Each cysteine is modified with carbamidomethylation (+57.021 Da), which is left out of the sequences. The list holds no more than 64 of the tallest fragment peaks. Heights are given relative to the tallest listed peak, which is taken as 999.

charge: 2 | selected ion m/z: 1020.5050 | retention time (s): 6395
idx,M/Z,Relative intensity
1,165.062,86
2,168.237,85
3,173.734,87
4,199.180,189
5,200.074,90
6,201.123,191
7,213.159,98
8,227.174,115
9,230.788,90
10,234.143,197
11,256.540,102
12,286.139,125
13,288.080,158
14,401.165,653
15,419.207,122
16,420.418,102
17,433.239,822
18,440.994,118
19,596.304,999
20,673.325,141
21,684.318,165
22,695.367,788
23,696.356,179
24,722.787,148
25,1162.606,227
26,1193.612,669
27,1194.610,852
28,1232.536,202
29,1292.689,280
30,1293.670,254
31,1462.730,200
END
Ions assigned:
201.12 → a2
213.16 → int VI
234.14 → y2
286.14 → b3
288.08 → int DGD
401.17 → b4
433.24 → y5
596.30 → y6
684.32 → b7-CH4SO
695.37 → y7
1193.61 → y12
1194.61 → y12 13C
1232.54 → b12
1292.69 → y13
First choice: LDGDLSM(ox)VGDNVIVYGAASK (confidence 0.90)
Modified residues: oxidation on M7
Chemical formula: C87H142N22O32S
Explained intensity: 73%
Protein: ADD (MEDL_12448, A0A8S3QPR8)
Order not shown by the fragments: L1-G3, L5-M7, G9-V12, G16-A18, S19-K20

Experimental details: Derived from Mytilus edulis. Experimental condition: material: digestive gland mitochondria; extract: phosphoprotein enrichment; treatment: normoxic control. Proteins were subjected to digestion with trypsin. The spectra were recorded on Q Exactive.